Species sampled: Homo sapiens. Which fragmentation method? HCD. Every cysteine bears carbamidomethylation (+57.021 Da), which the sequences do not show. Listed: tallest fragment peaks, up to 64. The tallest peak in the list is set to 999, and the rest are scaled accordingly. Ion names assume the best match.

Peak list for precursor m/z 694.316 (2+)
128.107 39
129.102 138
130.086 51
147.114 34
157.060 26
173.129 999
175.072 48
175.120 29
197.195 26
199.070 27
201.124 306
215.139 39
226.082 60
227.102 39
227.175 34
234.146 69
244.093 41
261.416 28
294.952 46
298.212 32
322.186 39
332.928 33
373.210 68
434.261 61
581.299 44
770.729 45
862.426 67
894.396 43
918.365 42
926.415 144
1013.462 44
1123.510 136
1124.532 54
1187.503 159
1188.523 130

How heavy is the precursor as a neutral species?
Neutral mass = 2 × (m/z − 1.00728) = 1386.617 Da.

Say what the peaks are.
147.11 y1 +K
234.15 y2 +S
434.26 y4 +SL
581.30 y5 +M[+15.9949]
926.42 y8 +SEE
1013.46 y9 +S
1187.50 y11 +SS
201.12 b2 +SI
129.10 y1-H2O
130.09 y1-NH3
1123.51 y11-CH4SO
173.13 a2
157.06 int SS-H2O
175.07 int SS

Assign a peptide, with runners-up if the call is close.
SISSSSEEM[+15.9949]SLSK - 0.99

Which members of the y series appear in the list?
y1, y2, y4, y5, y8, y9 and y11.

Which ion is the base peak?
The ion observed at m/z 173.129 is a2. It represents the first 2 residues (SI), charge 1+, minus CO.

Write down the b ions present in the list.
b2.